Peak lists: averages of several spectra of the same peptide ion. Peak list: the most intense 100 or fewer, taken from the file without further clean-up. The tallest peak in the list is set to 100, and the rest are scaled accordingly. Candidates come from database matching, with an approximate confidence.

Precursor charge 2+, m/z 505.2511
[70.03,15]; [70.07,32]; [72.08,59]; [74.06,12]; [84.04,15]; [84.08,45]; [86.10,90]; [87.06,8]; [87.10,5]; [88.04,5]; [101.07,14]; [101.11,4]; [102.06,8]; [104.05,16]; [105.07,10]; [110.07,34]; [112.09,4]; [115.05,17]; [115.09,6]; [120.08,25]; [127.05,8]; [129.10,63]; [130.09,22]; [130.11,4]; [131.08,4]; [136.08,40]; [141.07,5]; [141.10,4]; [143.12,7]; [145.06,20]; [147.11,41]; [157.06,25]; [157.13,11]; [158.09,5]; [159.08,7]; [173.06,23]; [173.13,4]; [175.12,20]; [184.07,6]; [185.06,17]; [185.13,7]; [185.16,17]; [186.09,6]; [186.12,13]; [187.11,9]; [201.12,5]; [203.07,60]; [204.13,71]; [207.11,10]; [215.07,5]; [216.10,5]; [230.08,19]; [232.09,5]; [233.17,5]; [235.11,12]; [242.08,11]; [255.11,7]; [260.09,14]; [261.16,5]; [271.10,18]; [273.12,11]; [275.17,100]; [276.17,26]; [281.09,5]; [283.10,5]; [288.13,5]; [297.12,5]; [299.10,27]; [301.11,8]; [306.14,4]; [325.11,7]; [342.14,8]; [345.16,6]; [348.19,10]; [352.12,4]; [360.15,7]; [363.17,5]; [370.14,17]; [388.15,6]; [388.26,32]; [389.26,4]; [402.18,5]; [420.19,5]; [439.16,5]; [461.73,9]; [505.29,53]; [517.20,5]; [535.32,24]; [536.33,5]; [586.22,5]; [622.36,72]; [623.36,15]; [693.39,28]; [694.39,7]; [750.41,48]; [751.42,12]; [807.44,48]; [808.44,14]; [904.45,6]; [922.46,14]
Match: SN[Deamidated]GGASFIAGK
Assignment confidence: 0.99
Chemical formula: C43H68N12O16
Calculated monoisotopic mass: 1008.4876 Da
Protein: Fructose-bisphosphate aldolase class 2 (fbaA, P0AB71)
Protein positions: 62-72
Order not fixed by the main ion series: none
Fragment assignments:
275.17  y3
86.10  immonium L/I
622.36  y6
204.13  y2
129.10  y1-H2O
203.07  b2
807.44  y9
750.41  y8
84.08  immonium K-NH3
147.11  y1
388.26  y4
693.39  y7
299.10  b4-H2O
276.17  y3+i
120.08  immonium F
535.32  y5
173.06  N[Deamidated]G internal
130.09  y1-NH3
145.06  N[Deamidated]G-CO internal
230.08  N[Deamidated]GG internal
370.14  b5-H2O
185.06  b2-H2O
115.05  GG internal
623.36  y6+i
808.44  y9+i
260.09  b3
922.46  y10
186.12  y2-H2O
751.42  y8+i
235.11  SF internal
242.08  b3-H2O
273.12  GGAS internal
157.13  IA-CO internal
207.11  SF-CO internal
348.19  SFI internal
461.73  y10(2+)
187.11  y2-NH3
301.11  N[Deamidated]GGA internal
87.06  GG-CO internal
159.08  AS internal
185.13  IA internal
360.15  a5
694.39  y7+i
186.09  GGA internal
388.15  b5
904.45  y10-H2O
216.10  GAS internal
363.17  GASF internal
233.17  FI-CO internal
141.07  AS-H2O internal
87.10  immonium L/I+i
288.13  ASF-H2O internal
261.16  FI internal
232.09  a3
536.33  y5+i
131.08  AS-CO internal
306.14  ASF internal
389.26  y4+i
130.11  y1-H2O+i
101.11  immonium K

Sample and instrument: Sample: Escherichia coli. For these spectra the fragmentation method was HCD.